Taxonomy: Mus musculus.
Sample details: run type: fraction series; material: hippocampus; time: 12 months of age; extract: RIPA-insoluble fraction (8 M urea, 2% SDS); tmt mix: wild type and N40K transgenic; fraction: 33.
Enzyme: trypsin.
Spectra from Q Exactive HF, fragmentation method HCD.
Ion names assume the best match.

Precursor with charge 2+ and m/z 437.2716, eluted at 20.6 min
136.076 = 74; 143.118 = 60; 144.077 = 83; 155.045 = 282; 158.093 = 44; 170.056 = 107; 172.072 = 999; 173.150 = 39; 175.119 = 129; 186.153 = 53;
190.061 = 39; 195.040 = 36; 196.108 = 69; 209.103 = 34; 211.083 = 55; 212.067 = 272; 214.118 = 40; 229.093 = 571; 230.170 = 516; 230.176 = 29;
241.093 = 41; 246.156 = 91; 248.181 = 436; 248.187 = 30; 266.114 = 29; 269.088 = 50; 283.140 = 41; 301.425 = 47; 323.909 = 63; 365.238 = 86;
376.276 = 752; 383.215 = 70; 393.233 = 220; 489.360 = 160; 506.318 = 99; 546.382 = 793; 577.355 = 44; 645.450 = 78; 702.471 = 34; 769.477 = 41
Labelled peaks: 172.072 -> b2 | 546.382 -> y3 | 376.276 -> y1 | 229.093 -> b3 | 230.170 -> whole tag | 155.045 -> b2-NH3 | 212.067 -> b3-NH3 | 489.360 -> y2 | 144.077 -> a2 | 645.450 -> y4 | 211.083 -> b3-H2O | 214.118 -> int GGV | 702.471 -> y5
Potential peptides: {"NGGVGIK(tmt)": 0.98}
Mods: a TMT 6/10/11-plex tag on K7
Molecular formula: C35[13C]4H69N10[15N]O11
Mass error: +0.4 ppm
Species: Mus musculus
Observed mass: 872.529 Da
Residues whose order the peaks leave open: N1-G2